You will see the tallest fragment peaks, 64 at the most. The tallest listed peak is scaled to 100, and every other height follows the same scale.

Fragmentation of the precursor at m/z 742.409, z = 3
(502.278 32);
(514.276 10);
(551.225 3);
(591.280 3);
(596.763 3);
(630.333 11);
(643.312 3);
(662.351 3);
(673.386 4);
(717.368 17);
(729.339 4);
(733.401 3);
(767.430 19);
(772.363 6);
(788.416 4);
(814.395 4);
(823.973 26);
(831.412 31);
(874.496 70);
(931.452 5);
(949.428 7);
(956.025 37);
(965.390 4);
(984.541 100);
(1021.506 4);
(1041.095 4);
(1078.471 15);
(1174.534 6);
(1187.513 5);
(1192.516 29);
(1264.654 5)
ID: SGLGYTIIRPGPLKEEPGGQR, 99%
Molecular formula: C98H161N29O30 | Intensity explained: 59% | Cleavages seen: 10 of 20 | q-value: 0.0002 | Observed mass: 2224.205 Da | Order not shown by the fragments: S1-G2, I8-R9, P10-K14, P17-R21
Labelled peaks: 514.276 -> y(5) | 643.312 -> y(6) | 767.430 -> y(14)++ | 772.363 -> y(7) | 823.973 -> y(15)++ | 874.496 -> y(16)++ | 956.025 -> y(17)++ | 984.541 -> y(18)++ | 1041.095 -> y(19)++ | 1264.654 -> y(12)

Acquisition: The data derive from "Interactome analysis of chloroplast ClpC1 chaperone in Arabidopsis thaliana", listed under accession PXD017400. The sample was taken from Arabidopsis thaliana. Recorded for this sample: material: rosette leaf, StrepTactin affinity eluate. Digestion: trypsin. MS used: Q Exactive.